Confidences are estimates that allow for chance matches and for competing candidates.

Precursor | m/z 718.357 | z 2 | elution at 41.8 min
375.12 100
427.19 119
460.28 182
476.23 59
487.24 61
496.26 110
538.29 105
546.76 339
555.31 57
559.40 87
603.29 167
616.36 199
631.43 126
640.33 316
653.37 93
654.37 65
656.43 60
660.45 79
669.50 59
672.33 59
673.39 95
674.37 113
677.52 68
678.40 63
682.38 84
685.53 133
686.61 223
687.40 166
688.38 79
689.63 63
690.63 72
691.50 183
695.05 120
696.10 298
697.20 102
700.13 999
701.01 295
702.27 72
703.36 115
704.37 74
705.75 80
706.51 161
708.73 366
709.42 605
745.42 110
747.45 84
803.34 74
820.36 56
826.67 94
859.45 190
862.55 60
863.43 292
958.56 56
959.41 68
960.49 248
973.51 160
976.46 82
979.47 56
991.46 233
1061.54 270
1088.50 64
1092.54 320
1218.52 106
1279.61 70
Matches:
1. GVW(+31.99)TTNEGVEIAK (prob. 90%)
Modifications: dioxidation on W3
Elemental formula: C62H98N16O23
Matched intensity: 32%
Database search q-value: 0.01
Source protein: Carbamoyl phosphate synthase large chain (carB1, Q181J0)
Position in protein: 689-701
Taxon: Clostridioides difficile
What each peak is:
parent-H2O^2+ 709.42
y(11)^2+ 640.33
y(10) 1061.54
y(9) 960.49
y(6) 616.36
y(8) 859.45
y(4) 460.28
b(6)-NH3 674.37
y(7) 745.42
b(11) 1218.52
b(3) 375.12
b(6)-H2O 673.39
y(5) 559.40
b(9) 976.46
b(7)-NH3 803.34
y(11) 1279.61
b(9)-NH3 959.41
b(10)-NH3 1088.50
b(4) 476.23
b(7) 820.36
b(9)-H2O 958.56

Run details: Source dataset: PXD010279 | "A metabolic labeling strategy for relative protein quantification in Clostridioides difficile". Organism of origin: Clostridioides difficile 630. Sample details: strain: 630Δerm; material: cells; extract: cytosolic protein fraction; medium: brain heart infusion (BHI) complex medium; time: early stationary phase; internal standard: 15N-labelled cells grown on 15N-CDCM. enzyme=trypsin. Which instrument and fragmentation? LTQ Orbitrap Velos and CID. Fragment tolerance: 0.5 m/z.